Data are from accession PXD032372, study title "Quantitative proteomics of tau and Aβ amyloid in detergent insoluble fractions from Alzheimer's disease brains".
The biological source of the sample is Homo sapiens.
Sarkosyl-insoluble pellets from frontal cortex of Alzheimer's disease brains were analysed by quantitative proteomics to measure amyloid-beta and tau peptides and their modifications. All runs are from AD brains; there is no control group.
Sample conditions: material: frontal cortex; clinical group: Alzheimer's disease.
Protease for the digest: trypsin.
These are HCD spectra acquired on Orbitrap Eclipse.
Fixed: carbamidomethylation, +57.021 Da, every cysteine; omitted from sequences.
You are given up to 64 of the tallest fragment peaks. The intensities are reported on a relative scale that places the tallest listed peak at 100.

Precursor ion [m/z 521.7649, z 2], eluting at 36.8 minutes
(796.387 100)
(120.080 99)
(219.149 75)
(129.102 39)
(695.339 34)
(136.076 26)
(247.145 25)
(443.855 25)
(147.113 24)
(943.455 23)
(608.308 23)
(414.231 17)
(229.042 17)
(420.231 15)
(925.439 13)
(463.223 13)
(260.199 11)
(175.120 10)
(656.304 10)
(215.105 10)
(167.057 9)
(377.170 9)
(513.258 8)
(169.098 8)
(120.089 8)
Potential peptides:
* VFTSSTCLK: confident, 99%
Modifications: only the fixed ones | Chemical formula: C45H75N11O15S | Monoisotopic mass: 1041.5165 Da | Error: -1.2 ppm | Share of listed intensity explained: 77% | Stretches of unproven order: S5-T6
Fragment matches: {"imm(F)": 120.080, "y1-H2O": 129.102, "y1": 147.113, "a2": 219.149, "b2": 247.145, "y2": 260.199, "internal TSST": 377.170, "y3": 420.231, "y8-H2O++": 463.223, "y5": 608.308, "y6": 695.339, "y7": 796.387, "y8-H2O": 925.439, "y8": 943.455}